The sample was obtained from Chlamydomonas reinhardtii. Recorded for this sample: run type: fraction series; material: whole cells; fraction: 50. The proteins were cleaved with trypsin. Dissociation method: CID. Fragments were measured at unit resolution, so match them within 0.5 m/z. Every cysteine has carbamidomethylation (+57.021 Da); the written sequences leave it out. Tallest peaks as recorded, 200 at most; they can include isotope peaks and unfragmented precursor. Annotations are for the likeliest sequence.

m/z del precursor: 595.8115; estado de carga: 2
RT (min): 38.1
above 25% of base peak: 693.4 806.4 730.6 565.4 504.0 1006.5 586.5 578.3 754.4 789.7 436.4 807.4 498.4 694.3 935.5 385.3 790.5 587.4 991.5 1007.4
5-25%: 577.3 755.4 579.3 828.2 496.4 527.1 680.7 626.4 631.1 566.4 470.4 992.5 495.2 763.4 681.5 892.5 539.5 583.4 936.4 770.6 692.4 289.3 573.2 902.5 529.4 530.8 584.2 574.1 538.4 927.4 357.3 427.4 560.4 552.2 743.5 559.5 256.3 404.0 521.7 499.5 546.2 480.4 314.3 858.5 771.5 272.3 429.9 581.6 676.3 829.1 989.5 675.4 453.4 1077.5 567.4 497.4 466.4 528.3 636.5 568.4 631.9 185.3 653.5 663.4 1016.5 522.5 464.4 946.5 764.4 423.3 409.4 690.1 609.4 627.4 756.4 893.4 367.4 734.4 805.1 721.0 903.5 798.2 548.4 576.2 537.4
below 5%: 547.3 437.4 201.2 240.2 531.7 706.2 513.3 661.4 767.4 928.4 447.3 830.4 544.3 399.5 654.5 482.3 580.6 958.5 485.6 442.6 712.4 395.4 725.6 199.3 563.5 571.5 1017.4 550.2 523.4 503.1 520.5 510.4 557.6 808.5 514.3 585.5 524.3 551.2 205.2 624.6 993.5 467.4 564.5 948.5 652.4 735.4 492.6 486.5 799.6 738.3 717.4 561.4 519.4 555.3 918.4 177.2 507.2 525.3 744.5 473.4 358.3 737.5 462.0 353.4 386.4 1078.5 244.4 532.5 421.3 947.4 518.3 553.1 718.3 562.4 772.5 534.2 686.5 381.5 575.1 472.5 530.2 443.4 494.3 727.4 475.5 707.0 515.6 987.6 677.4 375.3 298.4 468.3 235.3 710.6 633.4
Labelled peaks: y2 +NR (289.3), y3 +F (436.4), y4 +E (565.4), y5 +Q (693.4), y6 +L (806.4), y7 +E (935.5), y8 +A (1006.5), y8++ (504.0), y9 +A (1077.5), y9++ (539.5), b3 +LAA (256.3), b4 +E (385.3), b5 +L (498.4), b6 +Q (626.4), b8 +EF (902.5), b9 +N (1016.5), y5-H2O (675.4), b6-NH3 (609.4), a4 (357.3), precursor-H2O++ (586.5), b4 M+1 (386.4), y3 M+1 (437.4), b5 M+1 (499.5), y4 M+1 (566.4), b6 M+1 (627.4), y5 M+1 (694.3), y6 M+1 (807.4), b8 M+1 (903.5), y7 M+1 (936.4), y8 M+1 (1007.4), b9 M+1 (1017.4), y9 M+1 (1078.5)
Proposed sequence: LAAELQEFNR
P(correct): 0.99
Modified residues: none | Molecular formula: C52H83N15O17 | Share of listed intensity explained: 37% | Bonds covered: 9 of 9 | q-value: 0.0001 | Source protein: Cilia- and flagella-associated protein 53 (CFAP53, A8IRJ7) | Position in protein: 259-268 | Taxon: Chlamydomonas reinhardtii | Observed mass: 1189.608 Da